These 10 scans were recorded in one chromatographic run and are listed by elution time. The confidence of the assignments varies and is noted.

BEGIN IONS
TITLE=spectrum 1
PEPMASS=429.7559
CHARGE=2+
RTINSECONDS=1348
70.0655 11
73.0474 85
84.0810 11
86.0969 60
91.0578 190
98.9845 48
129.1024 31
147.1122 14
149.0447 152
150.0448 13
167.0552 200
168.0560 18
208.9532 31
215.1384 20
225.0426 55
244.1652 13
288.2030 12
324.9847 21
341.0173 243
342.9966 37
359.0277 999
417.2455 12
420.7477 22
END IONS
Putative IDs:
1. ELAKEIR | 90%
What each peak is:
y2	288.2030
y3	417.2455
a2	215.1384
p-H2O++	420.7477
K-NH3 immonium	84.0810
L/I immonium	86.0969

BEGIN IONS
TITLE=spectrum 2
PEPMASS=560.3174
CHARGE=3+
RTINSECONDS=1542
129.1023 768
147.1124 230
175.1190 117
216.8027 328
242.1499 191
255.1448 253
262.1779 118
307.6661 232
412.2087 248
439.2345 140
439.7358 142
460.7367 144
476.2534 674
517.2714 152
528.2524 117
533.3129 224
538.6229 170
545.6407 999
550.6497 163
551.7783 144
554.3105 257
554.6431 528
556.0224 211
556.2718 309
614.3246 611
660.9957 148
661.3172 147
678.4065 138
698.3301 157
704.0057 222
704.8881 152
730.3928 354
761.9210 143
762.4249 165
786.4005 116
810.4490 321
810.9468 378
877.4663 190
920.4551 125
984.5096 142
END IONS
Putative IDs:
1. RLPRATPTTAPGTSPR | 90%
What each peak is:
y1	175.1190
y5	517.2714
y6	614.3246
y6++	307.6661
y8	786.4005
y10	984.5096
y15++	761.9210
b4++	262.1779
b10++	533.3129
y2-NH3	255.1448
b6-NH3	678.4065
p-H2O+++	554.3105
p-NH3+++	554.6431
y15++ M+1	762.4249

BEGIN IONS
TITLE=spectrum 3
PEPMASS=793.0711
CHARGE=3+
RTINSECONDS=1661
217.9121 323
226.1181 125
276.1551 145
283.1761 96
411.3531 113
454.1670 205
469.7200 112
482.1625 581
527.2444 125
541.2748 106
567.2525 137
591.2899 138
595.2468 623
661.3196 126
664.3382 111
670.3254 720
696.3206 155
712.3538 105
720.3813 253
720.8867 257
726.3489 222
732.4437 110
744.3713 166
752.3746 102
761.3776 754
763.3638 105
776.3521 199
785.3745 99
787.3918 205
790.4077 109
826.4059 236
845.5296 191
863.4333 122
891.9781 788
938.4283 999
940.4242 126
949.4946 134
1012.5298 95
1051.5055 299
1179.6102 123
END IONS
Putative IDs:
1. DDNHIPHLKQKLPDGQHQEK | 90%
What each peak is:
y2	276.1551
y4	541.2748
y6	726.3489
y8	938.4283
y8++	469.7200
y9	1051.5055
y10	1179.6102
y15++	891.9781
b4	482.1625
b5	595.2468
b12++	720.3813
b10-NH3++	591.2899
a4	454.1670
a5	567.2525
p-NH3+++	787.3918
b12++ M+1	720.8867

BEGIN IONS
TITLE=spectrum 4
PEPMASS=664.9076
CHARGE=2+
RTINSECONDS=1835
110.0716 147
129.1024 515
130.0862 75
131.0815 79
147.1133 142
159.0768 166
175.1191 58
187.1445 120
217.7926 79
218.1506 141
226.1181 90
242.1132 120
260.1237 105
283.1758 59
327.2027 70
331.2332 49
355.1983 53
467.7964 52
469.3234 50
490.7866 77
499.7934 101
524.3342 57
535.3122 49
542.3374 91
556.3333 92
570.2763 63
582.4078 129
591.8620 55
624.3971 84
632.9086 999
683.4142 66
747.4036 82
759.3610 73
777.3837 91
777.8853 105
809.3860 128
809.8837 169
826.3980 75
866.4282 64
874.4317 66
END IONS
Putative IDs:
1. RALKIPAM[Oxidation]TIAK | 90%
What each peak is:
y1	147.1133
y2	218.1506
y3	331.2332
y7	747.4036
b4	469.3234
b5	582.4078
b9++	499.7934
b10++	556.3333
b11++	591.8620
y1-H2O	129.1024
y1-NH3	130.0862
y10-H2O++	542.3374
b9-H2O++	490.7866
p-CH4SO++	632.9086

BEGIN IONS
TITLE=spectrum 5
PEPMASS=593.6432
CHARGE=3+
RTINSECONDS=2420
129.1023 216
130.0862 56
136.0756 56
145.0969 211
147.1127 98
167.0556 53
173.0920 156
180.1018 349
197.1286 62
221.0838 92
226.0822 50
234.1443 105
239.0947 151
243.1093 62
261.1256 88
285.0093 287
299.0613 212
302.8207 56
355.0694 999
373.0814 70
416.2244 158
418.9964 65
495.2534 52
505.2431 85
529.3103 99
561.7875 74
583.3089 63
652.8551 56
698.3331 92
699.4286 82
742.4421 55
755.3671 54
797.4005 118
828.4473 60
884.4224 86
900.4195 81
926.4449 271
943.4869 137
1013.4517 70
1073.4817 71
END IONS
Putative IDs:
1. RTFPEPGDHPGVLATGK | 60%
2. something else | 40%
What each peak is:
y1	147.1127
y8	742.4421
b8	900.4195
y1-H2O	129.1023
y1-NH3	130.0862
y4-NH3++	180.1018
Likely co-fragmented peptide: IM[Oxidation]EVDYSVSK, 2+, precursor 593.79. Ions: y2 234.1443, b2 261.1256, y5 583.3089, y6 698.3331, y7 797.4005, y8 926.4449, y9 1073.4817

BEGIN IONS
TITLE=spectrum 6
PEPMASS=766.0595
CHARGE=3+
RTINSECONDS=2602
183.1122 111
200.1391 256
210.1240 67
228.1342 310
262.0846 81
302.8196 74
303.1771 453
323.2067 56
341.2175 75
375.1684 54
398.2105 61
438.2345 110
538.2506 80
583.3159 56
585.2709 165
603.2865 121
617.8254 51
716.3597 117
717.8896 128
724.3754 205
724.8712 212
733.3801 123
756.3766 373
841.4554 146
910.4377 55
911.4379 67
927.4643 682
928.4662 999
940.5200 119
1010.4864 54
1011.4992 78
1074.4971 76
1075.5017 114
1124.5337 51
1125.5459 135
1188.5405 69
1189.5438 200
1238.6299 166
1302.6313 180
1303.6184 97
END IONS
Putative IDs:
1. ALQHM[Oxidation]AAMSSAQIVSATAIHNK | 30%
2. ALQHMAAM[Oxidation]SSAQIVSATAIHNK | 30%
3. something else | 40%
The peaks do not settle the modification site.
What each peak is, assuming the first:
y3	398.2105
y8	841.4554
y9	940.5200

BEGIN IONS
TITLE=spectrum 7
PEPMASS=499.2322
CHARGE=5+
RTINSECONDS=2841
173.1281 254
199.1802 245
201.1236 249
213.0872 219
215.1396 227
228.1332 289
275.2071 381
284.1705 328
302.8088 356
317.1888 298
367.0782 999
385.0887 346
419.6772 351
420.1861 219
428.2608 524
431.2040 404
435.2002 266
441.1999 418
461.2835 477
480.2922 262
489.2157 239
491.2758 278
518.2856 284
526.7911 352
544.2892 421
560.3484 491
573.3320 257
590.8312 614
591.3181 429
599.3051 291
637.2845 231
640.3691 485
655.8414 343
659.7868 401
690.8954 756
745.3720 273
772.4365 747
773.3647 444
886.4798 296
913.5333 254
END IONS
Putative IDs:
1. ALKGQYNFDHPDAFDNDLM[Oxidation]HK | 90%
What each peak is:
y2	284.1705
y3	431.2040
y4	544.2892
y6	773.3647
y11++	659.7868
b5-H2O	480.2922

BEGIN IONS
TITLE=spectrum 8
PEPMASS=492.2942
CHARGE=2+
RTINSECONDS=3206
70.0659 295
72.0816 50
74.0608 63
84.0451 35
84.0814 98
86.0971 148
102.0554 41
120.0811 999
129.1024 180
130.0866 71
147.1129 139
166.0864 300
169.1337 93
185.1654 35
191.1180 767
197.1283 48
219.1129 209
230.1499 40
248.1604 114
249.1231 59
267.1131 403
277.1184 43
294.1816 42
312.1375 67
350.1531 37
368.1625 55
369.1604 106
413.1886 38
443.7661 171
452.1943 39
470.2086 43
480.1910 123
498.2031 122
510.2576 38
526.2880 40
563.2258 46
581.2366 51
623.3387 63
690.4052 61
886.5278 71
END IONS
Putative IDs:
1. RCLHILTK | 90%
What each peak is:
y1	147.1129
y2	248.1604
b4	510.2576
b5	623.3387
y1-H2O	129.1024
y1-NH3	130.0866
y2-H2O	230.1499
T immonium	74.0608
K-NH3 immonium	84.0814
L/I immonium	86.0971

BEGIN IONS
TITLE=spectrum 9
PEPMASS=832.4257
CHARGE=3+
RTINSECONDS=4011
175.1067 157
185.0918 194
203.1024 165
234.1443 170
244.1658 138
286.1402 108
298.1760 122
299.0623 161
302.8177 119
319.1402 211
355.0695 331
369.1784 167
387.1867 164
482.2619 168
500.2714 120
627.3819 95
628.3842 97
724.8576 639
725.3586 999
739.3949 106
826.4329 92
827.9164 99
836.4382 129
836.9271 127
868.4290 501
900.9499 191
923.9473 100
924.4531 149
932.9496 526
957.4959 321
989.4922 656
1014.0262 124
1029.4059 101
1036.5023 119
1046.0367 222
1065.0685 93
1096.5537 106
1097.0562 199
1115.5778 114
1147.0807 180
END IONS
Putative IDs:
1. TTTTLIEPIRLGGISSTEEM[Oxidation]DSK | 90%
What each peak is:
y2	234.1443
y9	1029.4059
y16++	868.4290
y17++	932.9496
y18++	989.4922
y19++	1046.0367
y20++	1096.5537
y21++	1147.0807
b2	203.1024
y17-CH4SO++	900.9499
y17-H2O++	923.9473
y18-CH4SO++	957.4959
b2-H2O	185.0918
b3-H2O	286.1402
b4-H2O	387.1867
b5-H2O	500.2714
a2	175.1067
y17-H2O++ M+1	924.4531
y20++ M+1	1097.0562

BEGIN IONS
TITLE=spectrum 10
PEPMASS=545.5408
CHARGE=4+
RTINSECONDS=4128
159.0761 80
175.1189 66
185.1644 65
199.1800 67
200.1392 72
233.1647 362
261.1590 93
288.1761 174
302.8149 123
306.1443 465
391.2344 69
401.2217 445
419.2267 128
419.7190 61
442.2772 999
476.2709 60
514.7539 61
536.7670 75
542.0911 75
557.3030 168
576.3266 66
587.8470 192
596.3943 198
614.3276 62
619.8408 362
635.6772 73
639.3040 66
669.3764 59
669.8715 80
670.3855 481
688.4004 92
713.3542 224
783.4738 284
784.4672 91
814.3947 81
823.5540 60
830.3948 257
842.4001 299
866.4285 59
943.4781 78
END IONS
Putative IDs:
1. NLRDVDEVSSLLRTSIM[Oxidation]SK | 90%
What each peak is:
y8++	476.2709
y10++	576.3266
y11++	619.8408
y12++	669.3764
b6	713.3542
b7	842.4001
b9++	514.7539
y11-CH4SO++	587.8470
a2	200.1392

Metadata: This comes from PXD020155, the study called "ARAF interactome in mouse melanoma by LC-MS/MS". The sample originates from Mus musculus. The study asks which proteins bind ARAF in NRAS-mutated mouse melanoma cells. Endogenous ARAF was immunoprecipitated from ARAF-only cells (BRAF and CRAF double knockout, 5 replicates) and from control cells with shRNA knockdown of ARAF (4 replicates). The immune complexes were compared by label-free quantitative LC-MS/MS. Sample conditions: strain: NRAS-mutated mouse melanoma cells; material: cultured melanoma cells; medium: HAM F-12 with 10% fetal bovine serum; extract: anti-ARAF immunoprecipitation, on-bead tryptic digest. The enzyme used for digestion was trypsin. Instrument used: Q Exactive HF-X. Fragmentation used: HCD.